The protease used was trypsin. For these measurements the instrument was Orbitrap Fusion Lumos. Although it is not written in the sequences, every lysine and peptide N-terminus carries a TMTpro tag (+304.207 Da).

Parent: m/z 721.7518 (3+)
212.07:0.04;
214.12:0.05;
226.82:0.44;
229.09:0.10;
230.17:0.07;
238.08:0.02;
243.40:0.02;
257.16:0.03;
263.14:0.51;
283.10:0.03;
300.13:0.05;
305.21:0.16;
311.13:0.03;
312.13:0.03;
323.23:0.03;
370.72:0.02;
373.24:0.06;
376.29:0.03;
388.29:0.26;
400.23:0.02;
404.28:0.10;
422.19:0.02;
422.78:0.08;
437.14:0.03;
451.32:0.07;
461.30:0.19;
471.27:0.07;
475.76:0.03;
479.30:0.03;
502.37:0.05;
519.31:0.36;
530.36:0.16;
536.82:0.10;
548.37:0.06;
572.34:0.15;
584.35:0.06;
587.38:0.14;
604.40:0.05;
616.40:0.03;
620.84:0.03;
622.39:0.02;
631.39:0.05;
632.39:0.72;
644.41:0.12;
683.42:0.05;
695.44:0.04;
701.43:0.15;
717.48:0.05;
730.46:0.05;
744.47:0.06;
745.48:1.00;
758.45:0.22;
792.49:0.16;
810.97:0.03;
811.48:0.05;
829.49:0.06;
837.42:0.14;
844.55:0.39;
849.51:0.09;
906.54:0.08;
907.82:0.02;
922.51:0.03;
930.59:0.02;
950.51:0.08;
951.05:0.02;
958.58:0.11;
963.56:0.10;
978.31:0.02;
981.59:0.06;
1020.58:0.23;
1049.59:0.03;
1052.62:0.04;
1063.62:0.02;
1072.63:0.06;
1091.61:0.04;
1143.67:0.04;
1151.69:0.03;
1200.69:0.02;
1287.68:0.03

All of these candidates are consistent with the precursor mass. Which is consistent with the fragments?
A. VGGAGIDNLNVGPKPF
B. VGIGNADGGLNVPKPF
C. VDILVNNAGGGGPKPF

Select C (VDILVNNAGGGGPKPF).

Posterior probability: 99%
Assigned peaks:
214.12,int(VN)
229.09,int(NN)
263.14,y2
300.13,int(NNA)
305.21,cleaved tag
376.29,a1
404.28,b1
502.37,int(PK-CO)
519.31,b2
530.36,int(PK)
587.38,int(GPK)
604.40,a3
632.39,b3
644.41,int(GGPK)
695.44,y3
717.48,a4
745.48,b4
792.49,y4
844.55,b5
849.51,y5
906.54,y6
930.59,a6
951.05,b14 2+
958.58,b6
963.56,y7
1020.58,y8
1072.63,b7
1091.61,y9
1143.67,b8
1200.69,b9